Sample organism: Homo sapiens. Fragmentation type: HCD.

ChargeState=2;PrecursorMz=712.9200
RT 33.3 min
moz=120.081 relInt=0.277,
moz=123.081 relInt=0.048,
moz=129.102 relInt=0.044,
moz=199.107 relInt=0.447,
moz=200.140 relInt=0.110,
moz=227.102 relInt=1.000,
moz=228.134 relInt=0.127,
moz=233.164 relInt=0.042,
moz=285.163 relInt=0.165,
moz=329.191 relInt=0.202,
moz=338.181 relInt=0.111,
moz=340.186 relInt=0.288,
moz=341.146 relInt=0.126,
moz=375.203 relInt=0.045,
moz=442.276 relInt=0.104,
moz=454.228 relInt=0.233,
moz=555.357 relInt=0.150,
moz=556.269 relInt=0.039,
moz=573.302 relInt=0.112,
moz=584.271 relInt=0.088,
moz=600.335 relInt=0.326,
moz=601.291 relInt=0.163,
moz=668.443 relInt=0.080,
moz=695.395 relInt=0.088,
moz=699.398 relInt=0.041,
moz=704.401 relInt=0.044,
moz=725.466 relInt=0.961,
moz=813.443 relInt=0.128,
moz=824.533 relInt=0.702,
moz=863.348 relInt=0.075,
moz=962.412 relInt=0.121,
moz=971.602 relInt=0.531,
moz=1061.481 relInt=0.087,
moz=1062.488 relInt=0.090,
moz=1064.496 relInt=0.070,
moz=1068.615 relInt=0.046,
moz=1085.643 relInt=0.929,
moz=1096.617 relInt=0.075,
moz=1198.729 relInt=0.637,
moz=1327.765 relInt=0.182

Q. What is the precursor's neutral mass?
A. Neutral mass = 2 × (m/z − 1.00728) = 1423.825 Da.

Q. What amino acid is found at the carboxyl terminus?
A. R, that is, arginine.

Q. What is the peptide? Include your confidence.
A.
- PEINFVGLLIGPR (confident, 99%)

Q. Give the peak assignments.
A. 120.081 immonium F, 199.107 a2, 200.140 int(IN-CO), 227.102 b2, 228.134 int(IN), 329.191 y3, 340.186 b3, 375.203 int(INF), 442.276 y4, 454.228 b4, 555.357 y5, 573.302 a5, 584.271 b5-NH3, 601.291 b5, 668.443 y6, 704.401 p-NH3++, 725.466 y7, 824.533 y8, 971.602 y9, 1068.615 y10-NH3, 1085.643 y10, 1198.729 y11, 1327.765 y12

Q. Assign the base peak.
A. m/z 227.102 represents b2, namely the first 2 residues (PE), charge 1+.

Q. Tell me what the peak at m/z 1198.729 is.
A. m/z 1198.729 = y11; the last 11 residues (INFVGLLIGPR), charge 1+.